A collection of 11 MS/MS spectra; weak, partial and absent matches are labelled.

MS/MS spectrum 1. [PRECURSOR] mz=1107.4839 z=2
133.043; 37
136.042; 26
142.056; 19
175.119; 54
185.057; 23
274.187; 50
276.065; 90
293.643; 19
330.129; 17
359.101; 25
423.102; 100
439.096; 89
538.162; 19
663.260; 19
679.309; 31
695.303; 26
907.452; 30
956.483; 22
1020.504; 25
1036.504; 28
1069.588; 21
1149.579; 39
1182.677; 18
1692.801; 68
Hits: {"C[Carbamidomethyl]DM[Oxidation]VDDAELLELVEM[Dioxidation]EVR": 0.85}
Elemental formula: C89H148N22O37S3
Share of listed intensity explained: 63%
Protein: Elongation factor Tu (tuf1, Q0K5Z9)
Residues: 138-155
Precursor neutral mass: 2212.953 Da
What each peak is: b3 = 423.102; b2 = 276.065; y14 = 1692.801; y1 = 175.119; y2 = 274.187; y9 = 1149.579; a1 = 133.043; y7 = 907.452; y8 = 1036.504; y5 = 695.303; b3-CH4SO = 359.101; int VDD = 330.129

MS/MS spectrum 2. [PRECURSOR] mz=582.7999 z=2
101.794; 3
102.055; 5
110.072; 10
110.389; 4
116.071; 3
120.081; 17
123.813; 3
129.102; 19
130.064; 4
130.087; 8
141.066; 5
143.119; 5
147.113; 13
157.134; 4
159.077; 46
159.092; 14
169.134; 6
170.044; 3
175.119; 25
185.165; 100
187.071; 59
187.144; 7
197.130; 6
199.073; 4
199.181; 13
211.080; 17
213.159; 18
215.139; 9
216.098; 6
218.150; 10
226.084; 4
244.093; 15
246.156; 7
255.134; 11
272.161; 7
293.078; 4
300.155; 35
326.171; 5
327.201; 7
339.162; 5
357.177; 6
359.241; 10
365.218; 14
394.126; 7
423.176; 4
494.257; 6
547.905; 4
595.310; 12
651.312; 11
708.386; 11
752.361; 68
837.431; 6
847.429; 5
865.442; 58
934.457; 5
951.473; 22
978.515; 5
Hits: {"DALLTM[Dioxidation]ELAR": 0.90}
Elemental formula: C48H85N13O18S
Share of listed intensity explained: 46%
Protein: Transcription termination/antitermination protein NusA (nusA, Q0K9B8)
Residues: 414-423
Precursor neutral mass: 1163.585 Da
What each peak is: y6 = 752.361; b2 = 187.071; y7 = 865.442; a2 = 159.077; b3 = 300.155; y1 = 175.119; y5 = 651.312; y3 = 359.241; int LT = 215.139; y2 = 246.156; a3 = 272.161; int TM[Dioxidation]E = 394.126; int LT-CO = 187.144; int LT-H2O = 197.130; y7-H2O = 847.429; Imm-E = 102.055; int M[Dioxidation]E = 293.078

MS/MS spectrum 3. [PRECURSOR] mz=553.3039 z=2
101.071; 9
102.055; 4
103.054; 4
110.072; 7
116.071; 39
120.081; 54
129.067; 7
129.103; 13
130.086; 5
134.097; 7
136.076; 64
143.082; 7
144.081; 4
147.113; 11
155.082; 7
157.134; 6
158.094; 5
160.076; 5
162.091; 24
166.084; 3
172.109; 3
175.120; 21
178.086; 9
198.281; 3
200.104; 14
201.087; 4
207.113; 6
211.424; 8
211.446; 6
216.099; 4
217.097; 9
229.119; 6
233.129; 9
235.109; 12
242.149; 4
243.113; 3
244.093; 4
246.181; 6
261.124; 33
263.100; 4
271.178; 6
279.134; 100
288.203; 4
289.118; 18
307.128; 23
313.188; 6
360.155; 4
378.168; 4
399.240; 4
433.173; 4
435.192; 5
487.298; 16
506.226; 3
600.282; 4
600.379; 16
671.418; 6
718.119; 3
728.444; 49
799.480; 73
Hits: {"[Acetyl]-TYAGAIAQIR": 0.85}
Elemental formula: C49H80N14O15
Share of listed intensity explained: 65%
Protein: ABC transporter substrate-binding protein (ttg2D, Q0K680)
Residues: 108-117
Precursor neutral mass: 1104.593 Da
What each peak is: a2 = 279.134; y8 = 799.480; Imm-Y = 136.076; y7 = 728.444; a1 = 116.071; b2 = 307.128; y1 = 175.120; b2-H2O = 289.118; y4 = 487.298; y5 = 600.379; int AQ = 200.104; int YA = 235.109; Imm-Q = 101.071; int AG = 129.067; y2-NH3 = 271.178; int IAQ = 313.188; y6 = 671.418; int YA-CO = 207.113; y1-NH3 = 158.094; b4 = 435.192; b3 = 378.168; b3-H2O = 360.155; int QI = 242.149; y3-NH3 = 399.240; y2 = 288.203; b5 = 506.226; int AQ-CO = 172.109

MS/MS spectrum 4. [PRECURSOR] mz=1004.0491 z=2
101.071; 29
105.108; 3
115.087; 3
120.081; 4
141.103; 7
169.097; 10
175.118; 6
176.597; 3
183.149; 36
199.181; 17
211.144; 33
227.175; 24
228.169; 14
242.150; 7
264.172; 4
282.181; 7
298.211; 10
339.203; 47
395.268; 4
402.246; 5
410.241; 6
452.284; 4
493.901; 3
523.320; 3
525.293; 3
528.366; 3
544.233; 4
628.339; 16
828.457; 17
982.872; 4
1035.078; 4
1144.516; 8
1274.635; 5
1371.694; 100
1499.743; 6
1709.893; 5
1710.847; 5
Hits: {"ILAPLQPLW[Dioxidation]DSLPELNR": 0.85}
Elemental formula: C92H147N23O27
Share of listed intensity explained: 87%
Protein: DUF3106 domain-containing protein (H16_A1032, Q0KCU7)
Residues: 68-84
Precursor neutral mass: 2006.084 Da
What each peak is: y11 = 1371.694; int PLQ = 339.203; int PL-CO = 183.149; int PL = 211.144; Imm-Q = 101.071; b2 = 227.175; a2 = 199.181; y7 = 828.457; y5 = 628.339; int AP = 169.097; b3 = 298.211; y9-NH3 = 1144.516; int LAP = 282.181; int AP-CO = 141.103; int LQ = 242.150; y1 = 175.118; y12 = 1499.743; int APLQ = 410.241; y14 = 1709.893; y3 = 402.246; y10 = 1274.635; int LQPL = 452.284; b4 = 395.268

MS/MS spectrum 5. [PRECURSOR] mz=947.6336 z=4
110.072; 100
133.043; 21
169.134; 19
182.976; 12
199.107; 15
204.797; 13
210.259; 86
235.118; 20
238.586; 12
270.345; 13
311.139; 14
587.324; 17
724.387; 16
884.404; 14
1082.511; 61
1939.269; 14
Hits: {"VPHWDDC[Carbamidomethyl]DHC[Carbamidomethyl]HGN[Deamidated]GAEPGSSVETC[Carbamidomethyl]PTC[Carbamidomethyl]HGAGQVR": 0.60}
Precursor neutral mass: 3786.505 Da
What each peak is: Imm-H = 110.072; y10 = 1082.511; Imm-C(cam) = 133.043; int PH = 235.118; a2 = 169.134; y6 = 587.324; y7 = 724.387; int PT = 199.107; y8 = 884.404

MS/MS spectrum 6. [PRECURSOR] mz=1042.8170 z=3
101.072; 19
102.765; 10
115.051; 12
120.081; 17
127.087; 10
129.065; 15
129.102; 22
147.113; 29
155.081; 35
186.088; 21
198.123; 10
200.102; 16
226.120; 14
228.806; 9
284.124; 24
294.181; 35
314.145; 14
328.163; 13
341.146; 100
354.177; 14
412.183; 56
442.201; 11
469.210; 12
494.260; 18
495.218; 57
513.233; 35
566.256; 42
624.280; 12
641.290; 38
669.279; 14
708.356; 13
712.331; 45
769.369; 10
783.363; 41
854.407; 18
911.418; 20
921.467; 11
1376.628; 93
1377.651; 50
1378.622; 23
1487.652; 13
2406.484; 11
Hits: {"[Delta:H(2)C(2)]-AGEGATAGAAAGAGAAGGQQAQPQDDNVVDAEFK": 0.40}
Precursor neutral mass: 3125.429 Da
What each peak is: b4 = 341.146; y12 = 1376.628; b6-H2O = 495.218; b5 = 412.183; b9 = 712.331; b7-H2O = 566.256; b10 = 783.363; b8 = 641.290; y2 = 294.181; b2 = 155.081; b6 = 513.233; y1 = 147.113; b3 = 284.124; y1-H2O = 129.102; int GQ = 186.088; b12 = 911.418; Imm-Q = 101.072; b11 = 854.407; y4 = 494.260; Imm-F = 120.081; int QA = 200.102; int GA = 129.065; int QPQ = 354.177; int PQDDNV = 669.279; int GQQ = 314.145; int QP = 226.120; int QQA = 328.163; y6 = 708.356; y13-NH3 = 1487.652; int GG = 115.051; y8 = 921.467; a2 = 127.087; int QP-CO = 198.123

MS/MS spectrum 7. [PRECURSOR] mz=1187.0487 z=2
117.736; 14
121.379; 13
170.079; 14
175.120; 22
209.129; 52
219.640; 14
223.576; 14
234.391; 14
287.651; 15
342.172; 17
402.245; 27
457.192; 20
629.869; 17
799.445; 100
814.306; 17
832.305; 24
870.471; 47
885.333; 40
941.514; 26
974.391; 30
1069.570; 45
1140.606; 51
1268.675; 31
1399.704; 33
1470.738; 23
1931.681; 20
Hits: {"[Acetyl]-LADDC[Carbamidomethyl]QSAAMQAGAAAPTQAGGLR": 0.90}
Elemental formula: C95H157N31O36S2
Share of listed intensity explained: 82%
Protein: Hypothetical membrane associated protein (H16_A2637, Q0K8F2)
Residues: 132-155
Precursor neutral mass: 2372.083 Da
What each peak is: y8 = 799.445; b2-H2O = 209.129; y13 = 1140.606; y9 = 870.471; y12 = 1069.570; b8-H2O = 885.333; y15 = 1399.704; y14 = 1268.675; b9 = 974.391; y4 = 402.245; y10 = 941.514; b7 = 832.305; y16 = 1470.738; y1 = 175.120; b4 = 457.192; b3 = 342.172; b7-H2O = 814.306

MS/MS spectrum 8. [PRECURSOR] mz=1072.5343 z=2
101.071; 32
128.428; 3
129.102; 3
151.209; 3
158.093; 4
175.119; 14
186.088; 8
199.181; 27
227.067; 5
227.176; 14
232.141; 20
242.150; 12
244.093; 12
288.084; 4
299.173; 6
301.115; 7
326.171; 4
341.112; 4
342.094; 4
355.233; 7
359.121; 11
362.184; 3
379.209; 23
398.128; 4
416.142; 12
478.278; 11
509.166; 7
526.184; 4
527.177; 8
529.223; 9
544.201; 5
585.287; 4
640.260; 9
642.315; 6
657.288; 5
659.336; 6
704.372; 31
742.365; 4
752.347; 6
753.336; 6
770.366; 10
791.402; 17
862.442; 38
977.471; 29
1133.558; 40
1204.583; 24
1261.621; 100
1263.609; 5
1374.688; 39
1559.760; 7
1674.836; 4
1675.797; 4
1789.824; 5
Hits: {"LLQDN[Deamidated]GQIGAGVDASPEVFGR": 0.98}
Elemental formula: C92H146N26O33
Share of listed intensity explained: 86%
Protein: Large ribosomal subunit protein uL4 (rplD, Q0K620)
Residues: 5-25
Precursor neutral mass: 2143.054 Da
What each peak is: y13 = 1261.621; y11 = 1133.558; y14 = 1374.688; y8 = 862.442; Imm-Q = 101.071; y6 = 704.372; y9 = 977.471; a2 = 199.181; y12 = 1204.583; y3 = 379.209; y2 = 232.141; y7 = 791.402; y1 = 175.119; b2 = 227.176; int QDN[Deamidated]G = 416.142; int QD = 244.093; int LQ = 242.150; y4 = 478.278; int QDN[Deamidated] = 359.121; b7 = 770.366; int GQ = 186.088; int N[Deamidated]GQ = 301.115; b3 = 355.233; y16 = 1559.760; b7-NH3 = 753.336; b7-H2O = 752.347; int GQI = 299.173; b6 = 642.315; y18 = 1789.824; b5 = 585.287; int DN[Deamidated]G = 288.084; int PEV = 326.171; y1-NH3 = 158.093; y3-NH3 = 362.184

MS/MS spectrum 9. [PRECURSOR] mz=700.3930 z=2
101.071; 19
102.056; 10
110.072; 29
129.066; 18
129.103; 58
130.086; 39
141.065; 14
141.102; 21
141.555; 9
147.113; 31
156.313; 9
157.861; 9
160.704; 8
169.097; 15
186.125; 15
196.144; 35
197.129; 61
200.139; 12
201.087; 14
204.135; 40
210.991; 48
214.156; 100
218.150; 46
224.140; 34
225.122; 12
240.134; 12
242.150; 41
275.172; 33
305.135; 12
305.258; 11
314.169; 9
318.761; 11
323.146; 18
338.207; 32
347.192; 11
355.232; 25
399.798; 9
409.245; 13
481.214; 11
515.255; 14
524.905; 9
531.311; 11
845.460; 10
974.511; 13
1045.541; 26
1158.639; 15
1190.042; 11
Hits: {"QLLAEK[Carbamidomethyl]EALEAK": 0.50, "QLLAEKE[Carbamidomethyl]ALEAK": 0.25}
The fragments leave the site open.
Precursor neutral mass: 1398.771 Da
What each peak is under the best match: a2 = 214.156; y1-H2O = 129.103; y2 = 218.150; b2 = 242.150; y1-NH3 = 130.086; b2-H2O = 224.140; b3-NH3 = 338.207; y1 = 147.113; y9 = 1045.541; b3 = 355.232; a1 = 101.071; y10 = 1158.639; int AE = 201.087; y8 = 974.511; b4-NH3 = 409.245; y2-H2O = 200.139; b2-NH3 = 225.122; y3 = 347.192; y5 = 531.311; y7 = 845.460; Imm-E = 102.056; int LAE = 314.169

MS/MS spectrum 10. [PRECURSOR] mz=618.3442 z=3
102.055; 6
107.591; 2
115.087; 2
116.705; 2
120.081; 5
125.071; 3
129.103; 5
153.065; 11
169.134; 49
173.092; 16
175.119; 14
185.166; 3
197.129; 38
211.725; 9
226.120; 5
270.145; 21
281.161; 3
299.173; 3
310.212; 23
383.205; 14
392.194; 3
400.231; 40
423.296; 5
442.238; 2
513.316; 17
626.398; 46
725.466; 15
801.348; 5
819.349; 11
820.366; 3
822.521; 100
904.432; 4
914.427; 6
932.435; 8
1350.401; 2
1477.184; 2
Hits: {"[Acetyl]-AGKFDEEIVPVLIPQR": 0.75, "AGK[Acetyl]FDEEIVPVLIPQR": 0.10}
The fragments leave the site open.
Protein: Acetyl-CoA acetyltransferase (phaA, P14611)
Residues: 192-207
Precursor neutral mass: 1852.011 Da
What each peak is under the best match: y7 = 822.521; int VP-CO = 169.134; y5 = 626.398; y3 = 400.231; int VP = 197.129; int IVP = 310.212; y4 = 513.316; y6 = 725.466; y1 = 175.119; y3-NH3 = 383.205; b2-H2O = 153.065; b7 = 819.349; b8 = 932.435; Imm-E = 102.055; b8-H2O = 914.427; int PQ = 226.120; Imm-F = 120.081; int PVLI = 423.296; b7-H2O = 801.348; b3-H2O = 281.161; b3 = 299.173

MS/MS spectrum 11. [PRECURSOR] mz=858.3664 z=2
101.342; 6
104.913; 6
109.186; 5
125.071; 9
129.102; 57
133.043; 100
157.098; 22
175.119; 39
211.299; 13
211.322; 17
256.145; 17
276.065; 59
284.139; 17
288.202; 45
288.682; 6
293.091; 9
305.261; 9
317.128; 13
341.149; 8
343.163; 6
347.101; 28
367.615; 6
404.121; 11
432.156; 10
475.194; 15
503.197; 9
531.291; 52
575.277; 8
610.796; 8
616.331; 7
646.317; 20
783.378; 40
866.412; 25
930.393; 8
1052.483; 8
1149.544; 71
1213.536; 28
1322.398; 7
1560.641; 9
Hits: {"GVC[Carbamidomethyl]DAPWM[Oxidation]HDGGEIR": 0.95}
Elemental formula: C71H106N22O24S2
Share of listed intensity explained: 80%
Protein: Membrane protein (H16_A0993, Q0KCY5)
Residues: 38-52
Precursor neutral mass: 1714.718 Da
What each peak is: Imm-C(cam) = 133.043; y10-CH4SO = 1149.544; int C[Carbamidomethyl]D = 276.065; a2 = 129.102; y5 = 531.291; y2 = 288.202; y7 = 783.378; y1 = 175.119; int C[Carbamidomethyl]DA = 347.101; y10 = 1213.536; y8-CH4SO = 866.412; b2 = 157.098; y6 = 646.317; int PW-CO = 256.145; int PW = 284.139; a5 = 475.194; b3 = 317.128; b4 = 432.156; b5 = 503.197

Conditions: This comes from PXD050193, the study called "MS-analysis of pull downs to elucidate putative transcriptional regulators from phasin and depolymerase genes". Sample source (organism): Cupriavidus necator H16. Proteolysis was carried out with trypsin. The measurements were made on Q Exactive HF. Peaks come from MaxQuant's processed lists, in which most multiply charged fragments are given as 1+.